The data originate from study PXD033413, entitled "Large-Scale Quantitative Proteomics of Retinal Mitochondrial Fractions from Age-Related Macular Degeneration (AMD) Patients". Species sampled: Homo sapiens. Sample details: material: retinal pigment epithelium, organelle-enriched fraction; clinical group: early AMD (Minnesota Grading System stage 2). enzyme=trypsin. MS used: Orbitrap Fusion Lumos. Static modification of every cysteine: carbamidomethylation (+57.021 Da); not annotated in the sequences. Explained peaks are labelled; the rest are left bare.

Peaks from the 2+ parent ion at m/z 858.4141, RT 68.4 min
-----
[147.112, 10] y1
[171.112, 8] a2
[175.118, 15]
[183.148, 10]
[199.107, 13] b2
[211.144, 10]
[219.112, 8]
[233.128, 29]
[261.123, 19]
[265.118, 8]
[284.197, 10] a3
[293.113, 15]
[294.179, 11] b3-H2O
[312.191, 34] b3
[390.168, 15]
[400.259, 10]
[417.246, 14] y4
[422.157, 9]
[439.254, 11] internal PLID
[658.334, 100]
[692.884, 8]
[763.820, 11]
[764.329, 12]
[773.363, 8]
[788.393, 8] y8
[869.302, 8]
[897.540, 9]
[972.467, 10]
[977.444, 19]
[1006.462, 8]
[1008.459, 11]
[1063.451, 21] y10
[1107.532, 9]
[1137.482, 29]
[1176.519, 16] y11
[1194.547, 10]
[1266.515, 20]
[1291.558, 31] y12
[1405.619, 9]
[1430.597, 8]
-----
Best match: TPLIDLCDGQADQAAK
Conf.: 0.99
Runners-up: none in contention
Error: -3.5 ppm
Share of listed intensity explained: 30%
Cleavages seen: 8 of 15
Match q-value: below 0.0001
Source protein: Constitutive coactivator of PPAR-gamma-like protein 1 (FAM120A, Q9NZB2)
Location: 819-834
Species: Homo sapiens
Neutral mass: 1714.814 Da
Further peaks fit a co-eluting peptide: STPYECGFDPMSPAR, charge 2, m/z 857.86; its peaks: y1 175.118, y6 658.334, y7 773.363, y9 977.444, y10 1137.482, y11 1266.515